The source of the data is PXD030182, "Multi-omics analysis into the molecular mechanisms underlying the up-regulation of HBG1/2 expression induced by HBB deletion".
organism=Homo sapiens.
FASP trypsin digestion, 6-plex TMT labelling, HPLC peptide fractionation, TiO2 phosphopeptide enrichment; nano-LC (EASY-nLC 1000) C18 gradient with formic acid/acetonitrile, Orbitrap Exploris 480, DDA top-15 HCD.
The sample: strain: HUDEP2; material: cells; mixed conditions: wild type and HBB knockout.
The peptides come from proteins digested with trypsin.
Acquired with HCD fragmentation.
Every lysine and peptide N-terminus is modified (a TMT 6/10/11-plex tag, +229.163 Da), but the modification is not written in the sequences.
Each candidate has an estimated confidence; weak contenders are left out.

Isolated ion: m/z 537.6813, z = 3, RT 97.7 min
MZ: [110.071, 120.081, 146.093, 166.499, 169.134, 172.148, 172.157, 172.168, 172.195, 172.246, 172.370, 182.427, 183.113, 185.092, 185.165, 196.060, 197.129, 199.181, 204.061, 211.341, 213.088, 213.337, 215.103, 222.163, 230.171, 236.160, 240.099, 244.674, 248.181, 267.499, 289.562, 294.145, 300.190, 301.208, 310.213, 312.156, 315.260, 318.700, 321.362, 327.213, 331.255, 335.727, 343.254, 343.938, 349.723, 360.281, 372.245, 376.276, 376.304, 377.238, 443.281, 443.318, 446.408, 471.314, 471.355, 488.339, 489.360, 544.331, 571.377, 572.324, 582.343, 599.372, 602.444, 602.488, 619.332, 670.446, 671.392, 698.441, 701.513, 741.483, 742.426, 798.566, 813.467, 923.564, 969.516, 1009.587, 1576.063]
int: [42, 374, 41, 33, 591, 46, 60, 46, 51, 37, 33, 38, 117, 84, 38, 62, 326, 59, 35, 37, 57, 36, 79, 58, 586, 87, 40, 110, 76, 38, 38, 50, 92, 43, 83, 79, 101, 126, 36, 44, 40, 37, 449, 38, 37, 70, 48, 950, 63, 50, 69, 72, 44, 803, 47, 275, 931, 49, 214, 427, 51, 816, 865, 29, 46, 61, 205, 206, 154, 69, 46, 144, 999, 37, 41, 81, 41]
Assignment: LQQVDPVLLK (very strong)
Molecular formula: C69[13C]8H133N15[15N]2O19
Calculated monoisotopic mass: 1610.0173 Da
Precursor mass error: +3.0 ppm
Cleavages seen: 9 of 9
Source protein: Ankyrin repeat domain-containing protein 17 (ANKRD17, O75179)
Protein's organism: Homo sapiens
Measured neutral mass: 1610.022 Da
Identified fragments: int. PV-CO (169.13), int. DP-CO (185.09), int. PV (197.13), int. DP (213.09), int. VD (215.10), tag ion (230.17), int. PVL (310.21), int. VDP (312.16), a1 (315.26), b1 (343.25), y1 (376.28), a2 (443.32), b2 (471.31), y2 (489.36), a3 (571.38), b3-NH3 (582.34), b3 (599.37), y3 (602.44), a4 (670.45), b4 (698.44), y4 (701.51), y5 (798.57), b5 (813.47), b7 (1009.59)